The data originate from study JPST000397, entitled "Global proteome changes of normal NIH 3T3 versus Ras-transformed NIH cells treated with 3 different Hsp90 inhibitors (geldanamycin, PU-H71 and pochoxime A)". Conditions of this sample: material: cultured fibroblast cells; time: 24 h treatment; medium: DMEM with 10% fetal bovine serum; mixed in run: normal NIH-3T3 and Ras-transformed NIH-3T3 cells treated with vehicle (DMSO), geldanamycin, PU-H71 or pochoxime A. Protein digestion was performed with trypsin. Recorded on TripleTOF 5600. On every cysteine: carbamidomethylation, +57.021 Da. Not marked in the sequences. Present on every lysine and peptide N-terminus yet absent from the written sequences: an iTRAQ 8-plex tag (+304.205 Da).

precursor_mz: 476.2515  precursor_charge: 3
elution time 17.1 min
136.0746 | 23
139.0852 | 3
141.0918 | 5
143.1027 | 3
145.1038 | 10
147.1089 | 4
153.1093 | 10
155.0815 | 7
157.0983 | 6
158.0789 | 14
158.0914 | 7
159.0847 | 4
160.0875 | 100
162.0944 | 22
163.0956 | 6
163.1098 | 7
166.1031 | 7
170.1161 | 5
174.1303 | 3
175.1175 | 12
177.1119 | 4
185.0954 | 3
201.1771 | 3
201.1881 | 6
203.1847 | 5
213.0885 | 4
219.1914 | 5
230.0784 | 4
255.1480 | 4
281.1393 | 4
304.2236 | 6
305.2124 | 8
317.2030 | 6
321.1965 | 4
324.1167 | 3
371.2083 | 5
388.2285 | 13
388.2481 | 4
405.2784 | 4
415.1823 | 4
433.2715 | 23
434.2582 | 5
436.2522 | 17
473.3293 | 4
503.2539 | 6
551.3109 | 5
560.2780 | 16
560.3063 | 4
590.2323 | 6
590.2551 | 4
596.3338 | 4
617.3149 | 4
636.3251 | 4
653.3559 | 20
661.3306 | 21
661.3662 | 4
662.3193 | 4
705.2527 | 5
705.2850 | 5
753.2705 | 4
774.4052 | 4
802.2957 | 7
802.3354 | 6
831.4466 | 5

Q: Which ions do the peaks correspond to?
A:
m/z 175.1175: y1
m/z 388.2285: y3
m/z 503.2539: y4
m/z 560.2780: y5
m/z 661.3306: y6
m/z 774.4052: y7
m/z 831.4466: y8
m/z 433.2715: b1
m/z 596.3338: b2
m/z 653.3559: b3
m/z 158.0914: y1-17
m/z 371.2083: y3-17
m/z 636.3251: b3-17
m/z 405.2784: a1
m/z 136.0746: immonium Y
m/z 305.2124: cleaved tag

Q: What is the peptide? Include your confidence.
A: QYGITGDNVR
P(correct): 0.90

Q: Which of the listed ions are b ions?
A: b1, b2 and b3.

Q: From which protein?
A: CDK5 regulatory subunit-associated protein 3 (Cdk5rap3, Q99LM2), residues 167 to 176.

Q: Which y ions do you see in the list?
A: y1, y3, y4, y5, y6, y7 and y8.